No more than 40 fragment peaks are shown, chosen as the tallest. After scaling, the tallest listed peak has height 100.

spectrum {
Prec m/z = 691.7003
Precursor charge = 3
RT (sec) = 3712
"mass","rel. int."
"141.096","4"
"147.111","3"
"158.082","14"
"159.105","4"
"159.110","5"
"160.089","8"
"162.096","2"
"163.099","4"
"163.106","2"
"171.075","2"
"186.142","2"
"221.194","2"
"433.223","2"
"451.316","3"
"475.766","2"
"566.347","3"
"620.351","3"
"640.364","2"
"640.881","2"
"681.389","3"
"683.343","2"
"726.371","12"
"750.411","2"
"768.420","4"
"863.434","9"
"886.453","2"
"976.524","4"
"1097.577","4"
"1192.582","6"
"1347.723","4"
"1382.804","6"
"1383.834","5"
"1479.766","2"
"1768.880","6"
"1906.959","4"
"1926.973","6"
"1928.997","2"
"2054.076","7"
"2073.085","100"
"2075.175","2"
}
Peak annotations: 451.316 = y1 +K(+304.21) | 566.347 = y2 +D | 726.371 = y3 +C(+57.02) | 863.434 = y4 +H | 976.524 = y5 +L | 1192.582 = y7 +SE | 681.389 = b4 | 768.420 = b5 +S | 1097.577 = b8 +LSE | 1347.723 = b10 +LH | 750.411 = b5-H2O | 2073.085 = precursor
Shortlist: {"(+304.21)-GTFASLSELHC(+57.02)DK(+304.21)": "99%"}
Monoisotopic mass: 2072.0822 Da; Precursor error: -1.5 ppm; Matched intensity: 59%; Cleavages seen: 8 of 12; Order not shown by the fragments: G1-A4, S7-E8

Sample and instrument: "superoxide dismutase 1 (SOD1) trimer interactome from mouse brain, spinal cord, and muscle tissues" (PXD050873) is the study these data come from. Sample species: Mus musculus. The protein sample was treated with trypsin for digestion. The mass spectrometer was 5800 TOF/TOF.